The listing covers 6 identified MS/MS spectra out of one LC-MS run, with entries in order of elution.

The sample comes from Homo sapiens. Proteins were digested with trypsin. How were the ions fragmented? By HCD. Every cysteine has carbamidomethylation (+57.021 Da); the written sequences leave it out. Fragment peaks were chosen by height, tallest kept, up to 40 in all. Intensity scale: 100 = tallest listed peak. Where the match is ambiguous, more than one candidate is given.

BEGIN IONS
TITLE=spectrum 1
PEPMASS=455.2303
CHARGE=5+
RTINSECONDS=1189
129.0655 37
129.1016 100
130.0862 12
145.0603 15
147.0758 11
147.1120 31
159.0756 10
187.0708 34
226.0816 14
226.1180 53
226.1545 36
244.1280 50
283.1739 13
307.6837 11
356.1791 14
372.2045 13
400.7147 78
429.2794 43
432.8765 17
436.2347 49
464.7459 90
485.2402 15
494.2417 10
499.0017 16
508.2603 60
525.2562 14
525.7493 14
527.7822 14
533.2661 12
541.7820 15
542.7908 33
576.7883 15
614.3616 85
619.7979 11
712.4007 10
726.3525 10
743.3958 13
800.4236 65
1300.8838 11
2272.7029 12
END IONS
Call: KDPSKNQGGGLSSSGAGEGQGPKK with an M+1 precursor (prob. 0.90)
Matched peaks:
- 129.07: internal-GA
- 129.10: y1-H2O
- 130.09: y1-NH3
- 145.06: internal-SG
- 147.11: y1
- 159.08: internal-GE-CO
- 187.07: internal-GE
- 226.12: b2-H2O
- 226.15: internal-PK
- 244.13: b2
- 283.17: internal-GPK
- 307.68: y6²⁺
- 372.20: y7²⁺
- 400.71: y8²⁺
- 429.28: y4
- 436.23: y9²⁺
- 464.75: y10²⁺
- 485.24: b10²⁺
- 508.26: y11²⁺
- 533.27: b11-NH3²⁺
- 541.78: b11²⁺
- 576.79: b12-NH3²⁺
- 614.36: y6
- 743.40: y7
- 800.42: y8

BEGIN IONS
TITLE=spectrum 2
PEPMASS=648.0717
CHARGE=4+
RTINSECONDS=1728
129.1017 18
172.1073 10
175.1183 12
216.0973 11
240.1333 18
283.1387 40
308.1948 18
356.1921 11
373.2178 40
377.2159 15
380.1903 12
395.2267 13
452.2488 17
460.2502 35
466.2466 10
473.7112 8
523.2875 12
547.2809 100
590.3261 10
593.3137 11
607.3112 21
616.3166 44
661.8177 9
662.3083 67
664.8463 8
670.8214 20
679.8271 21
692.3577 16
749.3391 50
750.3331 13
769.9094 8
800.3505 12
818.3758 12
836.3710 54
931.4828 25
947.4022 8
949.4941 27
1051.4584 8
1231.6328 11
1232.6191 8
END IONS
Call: EKTGKEYIPGQPPLSQSSDSSPTR (prob. 0.90)
Matched peaks:
- 175.12: y1
- 216.10: internal-SQ
- 240.13: b2-H2O
- 283.14: internal-PGQ
- 308.19: internal-PPL
- 356.19: y3-NH3
- 373.22: y3
- 380.19: internal-PGQP
- 395.23: internal-PPLS
- 460.25: y4
- 466.25: b8-H2O²⁺
- 473.71: y9-H2O²⁺
- 523.29: internal-PPLSQ
- 547.28: y5
- 590.33: internal-PGQPPL
- 607.31: b11-H2O²⁺
- 616.32: b11²⁺
- 662.31: y6
- 664.85: b12²⁺
- 670.82: y13-H2O²⁺
- 679.83: y13²⁺
- 749.34: y7
- 769.91: b14²⁺
- 836.37: y8
- 931.48: b8-H2O
- 947.40: y9-NH3
- 949.49: b8
- 1051.46: y10
- 1231.63: b11

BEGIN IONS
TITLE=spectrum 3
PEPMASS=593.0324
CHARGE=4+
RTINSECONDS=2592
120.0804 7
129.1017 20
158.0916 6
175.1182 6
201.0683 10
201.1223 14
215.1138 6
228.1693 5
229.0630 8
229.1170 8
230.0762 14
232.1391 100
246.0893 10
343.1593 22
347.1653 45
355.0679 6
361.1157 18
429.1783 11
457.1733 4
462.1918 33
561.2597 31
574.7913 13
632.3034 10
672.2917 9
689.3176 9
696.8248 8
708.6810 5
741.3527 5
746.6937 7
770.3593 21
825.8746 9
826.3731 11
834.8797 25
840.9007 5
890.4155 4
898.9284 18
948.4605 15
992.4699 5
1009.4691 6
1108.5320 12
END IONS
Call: MNDIVKEFEDRGFVQVDDGR (prob. 0.99)
Matched peaks:
- 120.08: Imm-F
- 158.09: y1-NH3
- 175.12: y1
- 201.12: internal-DI-CO
- 215.11: y2-NH3
- 228.17: internal-VK
- 229.06: b2-NH3
- 229.12: internal-DI
- 230.08: internal-ND
- 232.14: y2
- 246.09: b2
- 343.16: internal-NDI
- 347.17: y3
- 361.12: b3
- 457.17: b4-NH3
- 462.19: y4
- 561.26: y5
- 574.79: y10²⁺
- 632.30: y11²⁺
- 672.29: y6-NH3
- 689.32: y6
- 696.82: y12²⁺
- 708.68: y18³⁺
- 746.69: y19³⁺
- 770.36: y13²⁺
- 825.87: y14-H2O²⁺
- 826.37: y14-NH3²⁺
- 834.88: y14²⁺
- 840.90: b14²⁺
- 890.42: y15-NH3²⁺
- 898.93: y15²⁺
- 948.46: y16²⁺
- 992.47: y9

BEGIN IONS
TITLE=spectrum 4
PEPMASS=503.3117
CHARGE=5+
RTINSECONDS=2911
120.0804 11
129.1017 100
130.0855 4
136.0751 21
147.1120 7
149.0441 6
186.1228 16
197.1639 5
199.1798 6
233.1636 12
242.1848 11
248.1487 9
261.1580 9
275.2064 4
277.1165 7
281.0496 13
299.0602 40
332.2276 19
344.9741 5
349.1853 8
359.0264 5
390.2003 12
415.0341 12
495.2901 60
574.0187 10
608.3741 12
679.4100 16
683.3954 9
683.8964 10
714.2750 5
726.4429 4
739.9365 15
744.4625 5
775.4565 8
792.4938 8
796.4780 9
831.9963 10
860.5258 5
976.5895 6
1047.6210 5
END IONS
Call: LKLFEILKKDHQLLLAIYGKK with an M+1 precursor (prob. 0.90)
Matched peaks:
- 120.08: Imm-F
- 129.10: y1-H2O
- 130.09: y1-NH3
- 136.08: Imm-Y
- 147.11: y1
- 242.18: b2
- 248.15: y4²⁺
- 275.21: y2
- 332.23: y3
- 349.19: internal-YGK
- 390.20: internal-LFE
- 495.29: y4
- 574.02: b14³⁺
- 608.37: y5
- 679.41: y6
- 744.46: b6
- 792.49: y7
- 860.53: b14²⁺

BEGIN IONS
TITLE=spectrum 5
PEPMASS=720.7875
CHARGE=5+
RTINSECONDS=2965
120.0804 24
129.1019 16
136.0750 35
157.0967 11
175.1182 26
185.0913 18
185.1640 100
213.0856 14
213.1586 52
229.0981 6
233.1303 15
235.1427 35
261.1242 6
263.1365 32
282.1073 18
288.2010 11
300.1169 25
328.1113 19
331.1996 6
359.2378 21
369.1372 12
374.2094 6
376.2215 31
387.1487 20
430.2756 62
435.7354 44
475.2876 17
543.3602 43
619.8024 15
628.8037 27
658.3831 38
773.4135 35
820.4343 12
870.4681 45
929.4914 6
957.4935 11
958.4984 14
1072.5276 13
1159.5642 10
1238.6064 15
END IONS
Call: VIYVLPMLTIKEDKGTGVVTSVPSDSPDDIAALR (prob. 0.90)
Matched peaks:
- 129.10: internal-GV-CO
- 136.08: Imm-Y
- 157.10: internal-GV
- 175.12: y1
- 185.09: internal-PS
- 185.16: a2
- 213.09: internal-PD
- 213.16: b2
- 229.10: internal-PM
- 235.14: internal-YV-CO
- 263.14: internal-YV
- 282.11: internal-PSD-H2O
- 288.20: y2
- 300.12: internal-PSD
- 328.11: internal-PDD
- 359.24: y3
- 376.22: b3
- 387.15: internal-PSDS
- 430.28: y4
- 435.74: y8²⁺
- 475.29: b4
- 543.36: y5
- 619.80: y12-H2O²⁺
- 628.80: y12²⁺
- 658.38: y6
- 773.41: y7
- 870.47: y8
- 957.49: y9
- 958.50: y9+i
- 1072.53: y10
- 1159.56: y11
- 1238.61: y12-H2O

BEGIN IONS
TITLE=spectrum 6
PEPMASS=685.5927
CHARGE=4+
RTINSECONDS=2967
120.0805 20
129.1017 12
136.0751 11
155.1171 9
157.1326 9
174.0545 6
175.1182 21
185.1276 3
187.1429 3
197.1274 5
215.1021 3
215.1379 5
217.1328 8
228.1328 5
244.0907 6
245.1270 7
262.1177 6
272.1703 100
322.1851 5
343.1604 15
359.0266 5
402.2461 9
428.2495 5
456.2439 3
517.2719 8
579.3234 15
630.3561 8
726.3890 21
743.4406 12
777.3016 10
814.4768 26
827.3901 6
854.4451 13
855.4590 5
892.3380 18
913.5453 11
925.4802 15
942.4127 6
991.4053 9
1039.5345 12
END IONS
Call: ERKEMREMTKSFFNAQFGSLFR (prob. 0.90)
Matched peaks:
- 120.08: Imm-F
- 175.12: y1
- 322.19: y2
- 579.32: y5
- 726.39: y6
- 854.45: y7
- 925.48: y8
- 1039.53: y9